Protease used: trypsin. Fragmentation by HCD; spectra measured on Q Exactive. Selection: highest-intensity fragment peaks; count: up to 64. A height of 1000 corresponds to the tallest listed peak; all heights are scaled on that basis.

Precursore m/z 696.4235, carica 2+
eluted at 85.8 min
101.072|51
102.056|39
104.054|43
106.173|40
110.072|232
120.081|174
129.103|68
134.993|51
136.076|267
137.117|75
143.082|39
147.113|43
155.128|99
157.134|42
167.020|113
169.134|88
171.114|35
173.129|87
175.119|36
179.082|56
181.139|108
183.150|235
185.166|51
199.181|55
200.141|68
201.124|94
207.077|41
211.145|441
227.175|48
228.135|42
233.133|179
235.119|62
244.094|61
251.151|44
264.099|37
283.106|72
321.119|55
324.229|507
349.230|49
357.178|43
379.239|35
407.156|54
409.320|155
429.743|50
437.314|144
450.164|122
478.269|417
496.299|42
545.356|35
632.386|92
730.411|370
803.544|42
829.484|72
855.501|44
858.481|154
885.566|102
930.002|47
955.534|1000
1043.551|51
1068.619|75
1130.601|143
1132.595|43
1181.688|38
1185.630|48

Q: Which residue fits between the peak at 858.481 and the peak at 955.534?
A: The interval measures 97.053 and matches proline (P), residue mass 97.053.

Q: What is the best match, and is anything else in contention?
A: LPLLPPESPGPLR[Label:13C(6)] (confidence 0.99)

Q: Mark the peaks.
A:
y(1)	181.139
y(5)	545.356
y(6)	632.386
y(8)	858.481
y(8)²⁺	429.743
y(9)	955.534
y(9)²⁺	478.269
y(10)	1068.619
b(2)	211.145
b(3)	324.229
b(4)	437.314
b(8)-H2O	829.484
a(2)	183.150
a(4)	409.320
internal LL-CO	199.181
internal LL	227.175
Imm-E	102.056